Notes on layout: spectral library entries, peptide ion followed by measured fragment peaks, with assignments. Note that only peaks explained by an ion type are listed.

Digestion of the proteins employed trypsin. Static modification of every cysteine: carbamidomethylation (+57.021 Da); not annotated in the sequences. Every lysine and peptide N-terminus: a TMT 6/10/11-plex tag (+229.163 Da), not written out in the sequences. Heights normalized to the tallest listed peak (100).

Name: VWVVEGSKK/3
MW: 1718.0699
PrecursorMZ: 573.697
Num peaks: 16
159.091 12 imm W
230.170 100 whole tag
258.159 8 int(WV-CO)
286.154 9 int(WV)
301.243 29 a1
329.238 36 b1
376.275 43 y1
439.296 22 y4++
515.316 20 b2
553.351 15 y6++
602.885 14 y7++
614.385 17 b3
695.924 26 y8++
713.449 7 b4
877.587 9 y4
1105.689 7 y6
Match confidence: almost certain

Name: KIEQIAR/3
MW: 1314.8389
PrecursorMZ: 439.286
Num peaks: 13
112.087 16 imm R-NH3
158.092 28 y1-NH3
175.119 100 y1
229.129 12 y2-NH3
230.170 77 whole tag
294.217 17 b1++
350.758 10 b2++
415.280 72 b3++
479.309 100 b4++
487.297 19 y4
535.851 17 b5++
616.338 17 y5
729.423 16 y6
Match confidence: highly likely

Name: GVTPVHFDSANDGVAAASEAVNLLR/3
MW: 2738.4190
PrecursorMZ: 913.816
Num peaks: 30
110.071 100 imm H
120.081 6 imm F
175.119 17 y1
230.170 17 whole tag
285.134 6 int(HF)
287.191 5 b1
358.264 8 a2
386.259 13 b2
400.160 7 int(HFD)
410.747 32 b6++
469.296 8 b3-H2O
484.281 6 b7++
487.307 33 b3
541.794 22 b8++
576.304 11 b9-H2O++
585.311 7 b9++
611.823 8 b10-H2O++
612.323 9 b10-H2O++ iso1
655.432 28 a5
683.427 78 b5
735.362 9 b12++
755.361 5 b13-NH3++
763.873 15 b13++
792.490 7 a6
820.487 13 b6
901.504 9 y8
972.546 12 y9
1043.578 8 y10
1114.615 20 y11
1270.710 10 y13
Match confidence: almost certain